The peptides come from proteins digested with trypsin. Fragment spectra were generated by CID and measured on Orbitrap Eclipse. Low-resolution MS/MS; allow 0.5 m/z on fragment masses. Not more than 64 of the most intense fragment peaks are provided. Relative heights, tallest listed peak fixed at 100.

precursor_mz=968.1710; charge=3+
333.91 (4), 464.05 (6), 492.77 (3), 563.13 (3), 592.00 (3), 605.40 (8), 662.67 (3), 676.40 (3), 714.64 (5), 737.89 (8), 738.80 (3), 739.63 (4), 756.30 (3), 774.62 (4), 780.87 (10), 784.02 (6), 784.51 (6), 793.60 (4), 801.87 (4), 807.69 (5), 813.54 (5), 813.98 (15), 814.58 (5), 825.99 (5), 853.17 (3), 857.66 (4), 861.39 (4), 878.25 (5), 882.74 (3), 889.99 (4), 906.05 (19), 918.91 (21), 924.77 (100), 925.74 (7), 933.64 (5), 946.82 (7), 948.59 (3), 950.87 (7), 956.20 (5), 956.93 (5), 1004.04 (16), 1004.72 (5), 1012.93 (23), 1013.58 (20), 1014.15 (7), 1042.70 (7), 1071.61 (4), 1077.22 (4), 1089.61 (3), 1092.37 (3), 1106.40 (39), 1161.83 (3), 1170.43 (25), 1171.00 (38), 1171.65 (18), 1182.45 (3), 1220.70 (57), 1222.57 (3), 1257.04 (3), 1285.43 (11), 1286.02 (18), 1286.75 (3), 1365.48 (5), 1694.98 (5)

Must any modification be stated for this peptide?
The answer is yes: a TMTpro tag on the N-terminus and a TMTpro tag on K1.

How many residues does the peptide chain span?
Length: 20 residues.

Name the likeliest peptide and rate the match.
{"[TMTpro]-K[TMTpro]MDLIDLEDETIDAEVMNSL": "high, 99%"}

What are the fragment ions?
1106.40: b14^2, 1171.00: b15^2, 1012.93: b12^2, 906.05: b10^2, 1286.02: b17^2, 1004.04: b12-18^2, 605.40: b5^2, 784.02: b8^2, 464.05: y4, 878.25: y8, 861.39: y8-17, 563.13: y5, 1092.37: y10

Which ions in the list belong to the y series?
y4, y5, y8 and y10.

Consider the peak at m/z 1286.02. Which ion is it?
mz=1286.02; ion=b17^2; description=the first 17 residues (KMDLIDLEDETIDAEVM), charge 2+